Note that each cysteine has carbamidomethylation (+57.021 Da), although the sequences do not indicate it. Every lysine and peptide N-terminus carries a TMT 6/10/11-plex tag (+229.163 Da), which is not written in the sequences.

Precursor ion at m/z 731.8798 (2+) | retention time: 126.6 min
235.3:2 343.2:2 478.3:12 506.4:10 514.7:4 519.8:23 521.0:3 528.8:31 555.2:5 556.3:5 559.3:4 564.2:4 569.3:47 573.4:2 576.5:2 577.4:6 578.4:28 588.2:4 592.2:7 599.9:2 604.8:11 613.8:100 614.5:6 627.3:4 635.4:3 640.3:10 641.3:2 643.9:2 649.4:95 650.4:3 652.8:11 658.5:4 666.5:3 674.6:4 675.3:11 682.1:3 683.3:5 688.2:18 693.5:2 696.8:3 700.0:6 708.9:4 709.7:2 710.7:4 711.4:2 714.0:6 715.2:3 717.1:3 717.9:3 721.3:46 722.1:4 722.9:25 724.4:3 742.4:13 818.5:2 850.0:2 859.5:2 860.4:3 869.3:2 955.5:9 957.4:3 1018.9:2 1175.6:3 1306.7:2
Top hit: YGAAEPHTVAAF (0.99)
PTMs: only the fixed ones
Elemental formula: C65[13C]4H100N15[15N]O19
Matched intensity: 72%
Backbone bonds with an ion: 8 of 11
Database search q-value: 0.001
Peak labels: [(478.3, "b7++"), (519.8, "b8-H2O++"), (528.8, "b8++"), (564.2, "a4"), (569.3, "b9-H2O++"), (578.4, "b9++"), (592.2, "b4"), (604.8, "b10-H2O++"), (613.8, "b10++"), (627.3, "y6-H2O"), (640.3, "b11-H2O++"), (649.4, "b11++"), (693.5, "a5"), (721.3, "b5"), (722.1, "b5 13C"), (722.9, "precursor-H2O++"), (724.4, "y7-H2O"), (742.4, "y7"), (818.5, "b6"), (955.5, "b7")]

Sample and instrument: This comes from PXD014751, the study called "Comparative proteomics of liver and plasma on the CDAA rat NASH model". The material is from Rattus norvegicus. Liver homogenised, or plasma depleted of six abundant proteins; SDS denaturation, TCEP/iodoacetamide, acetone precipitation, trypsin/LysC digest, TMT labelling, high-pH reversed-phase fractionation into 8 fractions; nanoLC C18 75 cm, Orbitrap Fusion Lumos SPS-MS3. Recorded for this sample: strain: Han Wistar (RjHan:WI); time: 12 weeks on diet; diet: CDAA and CSAA animals mixed in one TMT plex. The peptides result from digestion with trypsin. The spectra come from Orbitrap Fusion Lumos, and fragmentation was by CID. Low-resolution MS/MS; allow 0.5 m/z on fragment masses.